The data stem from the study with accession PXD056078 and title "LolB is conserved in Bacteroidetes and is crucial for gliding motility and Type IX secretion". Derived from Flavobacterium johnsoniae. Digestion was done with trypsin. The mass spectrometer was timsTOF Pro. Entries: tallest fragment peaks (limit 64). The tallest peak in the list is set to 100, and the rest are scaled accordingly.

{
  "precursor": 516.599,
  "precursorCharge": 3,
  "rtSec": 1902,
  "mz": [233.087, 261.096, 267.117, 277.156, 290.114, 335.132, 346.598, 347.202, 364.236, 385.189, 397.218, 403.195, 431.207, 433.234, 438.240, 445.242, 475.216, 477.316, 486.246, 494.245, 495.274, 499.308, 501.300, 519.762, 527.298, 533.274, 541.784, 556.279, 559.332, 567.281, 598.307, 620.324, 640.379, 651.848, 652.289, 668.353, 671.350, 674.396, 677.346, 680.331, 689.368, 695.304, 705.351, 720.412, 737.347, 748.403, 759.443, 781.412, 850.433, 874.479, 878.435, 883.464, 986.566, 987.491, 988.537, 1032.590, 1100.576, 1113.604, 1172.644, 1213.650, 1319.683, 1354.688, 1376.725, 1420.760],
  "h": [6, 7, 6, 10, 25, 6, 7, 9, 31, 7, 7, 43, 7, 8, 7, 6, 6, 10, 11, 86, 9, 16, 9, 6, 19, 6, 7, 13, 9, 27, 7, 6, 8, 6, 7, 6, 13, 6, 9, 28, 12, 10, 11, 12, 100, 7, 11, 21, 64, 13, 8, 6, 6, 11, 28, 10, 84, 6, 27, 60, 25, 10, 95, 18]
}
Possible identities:
#1 GNYILHIGGEPSYK (almost certain)
Mods: none | Chemical formula: C71H106N18O21 | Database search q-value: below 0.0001 | Source protein: Candidate alpha-glycosyltransferase Glycosyltransferase family 4 (Fjoh_0340, A5FN35) | Protein's organism: Flavobacterium johnsoniae | Residues the ladder does not order: G1-N2, G9-K14
Assignments: 737.35 = y7, 1376.73 = y12, 494.25 = y9 2+, 1100.58 = y10, 850.43 = y8, 1213.65 = y11, 364.24 = ILH internal, 680.33 = y6, 527.30 = YILH internal, 987.49 = y9, 477.32 = ILHI internal, 277.16 = YI internal, 397.22 = b7-H2O 2+, 541.78 = y10-H2O 2+, 335.13 = b3